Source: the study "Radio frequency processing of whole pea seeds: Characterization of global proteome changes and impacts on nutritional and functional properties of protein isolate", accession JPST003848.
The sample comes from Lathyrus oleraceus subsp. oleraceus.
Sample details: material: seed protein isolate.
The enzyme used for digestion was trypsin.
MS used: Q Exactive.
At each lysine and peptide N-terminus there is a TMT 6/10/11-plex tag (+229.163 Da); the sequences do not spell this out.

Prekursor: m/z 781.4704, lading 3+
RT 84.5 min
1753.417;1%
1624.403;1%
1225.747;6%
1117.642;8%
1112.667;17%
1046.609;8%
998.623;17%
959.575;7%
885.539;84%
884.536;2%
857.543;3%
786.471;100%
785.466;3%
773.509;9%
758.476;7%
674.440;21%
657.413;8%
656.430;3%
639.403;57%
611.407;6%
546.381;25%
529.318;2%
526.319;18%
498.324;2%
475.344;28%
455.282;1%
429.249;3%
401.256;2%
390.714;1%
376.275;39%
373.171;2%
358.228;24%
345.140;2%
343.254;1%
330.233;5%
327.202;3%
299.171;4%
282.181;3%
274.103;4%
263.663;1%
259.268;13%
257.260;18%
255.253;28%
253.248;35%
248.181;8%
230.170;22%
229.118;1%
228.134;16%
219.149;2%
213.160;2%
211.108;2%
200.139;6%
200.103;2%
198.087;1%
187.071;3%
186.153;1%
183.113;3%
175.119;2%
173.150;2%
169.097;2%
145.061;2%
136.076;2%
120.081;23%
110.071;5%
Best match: QPALFVINIASGEVQAVK
P(correct): 0.99
Other contenders: none close
Chemical formula: C102[13C]8H182N24[15N]2O29 | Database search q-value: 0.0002 | Measured neutral mass: 2341.389 Da | Residues whose order the peaks leave open: G12-E13
Fragment annotation:
786.471: b5
885.539: b6
639.403: b4
376.275: y1
475.344: y2
546.381: y3
358.228: b1
120.081: F immonium
230.170: cleaved tag
674.440: y4
526.319: b3
998.623: b7
1112.667: b8
228.134: internal IN
773.509: y5
657.413: y4-NH3
1046.609: y8
1117.642: y9
959.575: y7
758.476: a5
1225.747: b9
611.407: a4
200.139: internal IN-CO
330.233: a1
274.103: internal SGE
299.171: internal NIA
857.543: a6
187.071: internal GE
282.181: internal PAL
327.202: internal VIN
656.430: y4-H2O
429.249: internal PALF
169.097: internal PA
211.108: internal EV-H2O
145.061: internal SG
884.536: y6-H2O
200.103: internal QA
345.140: internal ASGE
373.171: internal SGEV
213.160: internal VI
498.324: a3
455.282: b2
229.118: internal EV